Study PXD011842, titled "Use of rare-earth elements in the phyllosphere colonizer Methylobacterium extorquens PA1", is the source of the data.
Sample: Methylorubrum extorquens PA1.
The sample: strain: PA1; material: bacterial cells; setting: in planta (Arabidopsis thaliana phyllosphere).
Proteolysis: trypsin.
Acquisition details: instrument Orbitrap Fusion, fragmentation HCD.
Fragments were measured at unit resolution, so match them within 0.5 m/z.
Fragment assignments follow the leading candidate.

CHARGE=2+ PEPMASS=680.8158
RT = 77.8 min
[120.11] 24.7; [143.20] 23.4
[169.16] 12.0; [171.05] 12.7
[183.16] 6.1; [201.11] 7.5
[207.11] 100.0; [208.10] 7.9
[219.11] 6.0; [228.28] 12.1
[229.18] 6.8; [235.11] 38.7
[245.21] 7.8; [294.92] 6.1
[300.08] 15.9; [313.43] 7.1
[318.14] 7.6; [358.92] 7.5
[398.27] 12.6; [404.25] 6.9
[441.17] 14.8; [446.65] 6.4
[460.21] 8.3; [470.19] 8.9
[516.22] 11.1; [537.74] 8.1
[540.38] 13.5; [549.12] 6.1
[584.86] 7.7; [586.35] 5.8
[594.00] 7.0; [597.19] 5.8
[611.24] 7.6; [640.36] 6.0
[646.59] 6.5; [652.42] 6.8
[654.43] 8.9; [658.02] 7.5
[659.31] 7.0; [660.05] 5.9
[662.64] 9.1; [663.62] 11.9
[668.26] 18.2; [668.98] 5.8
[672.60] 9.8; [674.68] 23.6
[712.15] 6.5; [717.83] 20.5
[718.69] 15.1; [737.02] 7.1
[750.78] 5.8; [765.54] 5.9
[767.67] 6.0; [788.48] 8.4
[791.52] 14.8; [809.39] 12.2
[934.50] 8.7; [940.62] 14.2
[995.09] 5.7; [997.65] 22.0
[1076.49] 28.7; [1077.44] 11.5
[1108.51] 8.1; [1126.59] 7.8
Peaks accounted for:
mz,ion
120.11,imm(F)
207.11,a2
235.11,b2
441.17,y3
809.39,y7
940.62,y8
997.65,y9
1108.51,y10-H2O
1126.59,y10
Putative peptide: SFEGMEPAAFFK
Reliability: highly likely, 90%
Modified residues: none
Elemental formula: C64H89N13O18S
Monoisotopic mass: 1359.6169 Da
Mass error: +0.1 ppm
Share of listed intensity explained: 31%
Bonds covered: 5 of 11
Neutral mass: 1359.617 Da
Order taken from the database: S1-F2, E6-A9, F10-K12